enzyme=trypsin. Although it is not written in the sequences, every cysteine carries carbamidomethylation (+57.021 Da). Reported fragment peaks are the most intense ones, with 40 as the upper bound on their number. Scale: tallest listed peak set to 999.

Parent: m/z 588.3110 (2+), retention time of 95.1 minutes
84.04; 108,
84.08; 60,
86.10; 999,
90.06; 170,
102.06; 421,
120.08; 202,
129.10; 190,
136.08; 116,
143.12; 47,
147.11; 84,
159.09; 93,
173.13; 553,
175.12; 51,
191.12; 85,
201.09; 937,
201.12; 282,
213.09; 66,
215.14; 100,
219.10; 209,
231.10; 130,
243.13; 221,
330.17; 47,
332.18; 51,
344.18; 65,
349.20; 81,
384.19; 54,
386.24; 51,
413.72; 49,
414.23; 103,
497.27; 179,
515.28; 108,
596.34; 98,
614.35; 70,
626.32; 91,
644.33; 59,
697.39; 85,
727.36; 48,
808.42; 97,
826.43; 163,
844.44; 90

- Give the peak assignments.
  y(1) 90.06; y(2) 219.10; y(3) 332.18; b(2) 201.12; b(6) 515.28; b(7) 614.35; b(9) 844.44; y(2)-H2O 201.09; b(5)-H2O 384.19; b(6)-H2O 497.27; b(7)-H2O 596.34; b(8)-H2O 697.39; b(9)-H2O 826.43; a(2) 173.13; internal-TE-H2O 213.09; internal-EI-CO 215.14; internal-TE 231.10; internal-EI 243.13; internal-VTE 330.17; internal-TEI 344.18; imm(E-H2O) 84.04; imm(L/I) 86.10; imm(E) 102.06

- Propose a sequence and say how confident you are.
  #1 TVGSGIVTEIEA - confident

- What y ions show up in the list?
  y1, y2 and y3.